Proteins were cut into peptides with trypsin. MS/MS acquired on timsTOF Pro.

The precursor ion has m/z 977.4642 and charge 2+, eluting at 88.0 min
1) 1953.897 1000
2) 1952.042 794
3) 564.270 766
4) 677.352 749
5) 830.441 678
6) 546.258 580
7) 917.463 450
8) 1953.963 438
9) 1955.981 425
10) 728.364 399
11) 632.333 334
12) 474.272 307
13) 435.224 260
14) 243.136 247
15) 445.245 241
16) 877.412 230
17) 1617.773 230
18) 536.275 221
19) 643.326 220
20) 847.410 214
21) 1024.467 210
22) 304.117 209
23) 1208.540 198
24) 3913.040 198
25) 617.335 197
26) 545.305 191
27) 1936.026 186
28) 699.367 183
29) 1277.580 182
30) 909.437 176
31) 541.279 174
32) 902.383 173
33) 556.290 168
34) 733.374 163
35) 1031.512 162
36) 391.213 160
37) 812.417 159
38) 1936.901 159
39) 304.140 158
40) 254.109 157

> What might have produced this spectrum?
SSFLEIMDNSPTSAGLER 0.99

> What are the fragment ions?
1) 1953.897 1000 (?)
2) 1952.042 794 (?)
3) 564.270 766 (b(5))
4) 677.352 749 (b(6))
5) 830.441 678 (y(8))
6) 546.258 580 (b(5)-H2O)
7) 917.463 450 (y(9))
8) 1953.963 438 (?)
9) 1955.981 425 (?)
10) 728.364 399 (?)
11) 632.333 334 (y(6))
12) 474.272 307 (y(4))
13) 435.224 260 (b(4))
14) 243.136 247 (internal LE)
15) 445.245 241 (?)
16) 877.412 230 (?)
17) 1617.773 230 (?)
18) 536.275 221 (a(5))
19) 643.326 220 (?)
20) 847.410 214 (?)
21) 1024.467 210 (?)
22) 304.117 209 (?)
23) 1208.540 198 (?)
24) 3913.040 198 (?)
25) 617.335 197 (?)
26) 545.305 191 (y(5))
27) 1936.026 186 (?)
28) 699.367 183 (?)
29) 1277.580 182 (y(12))
30) 909.437 176 (?)
31) 541.279 174 (?)
32) 902.383 173 (?)
33) 556.290 168 (?)
34) 733.374 163 (y(7))
35) 1031.512 162 (y(10))
36) 391.213 160 (?)
37) 812.417 159 (y(8)-H2O)
38) 1936.901 159 (?)
39) 304.140 158 (?)
40) 254.109 157 (?)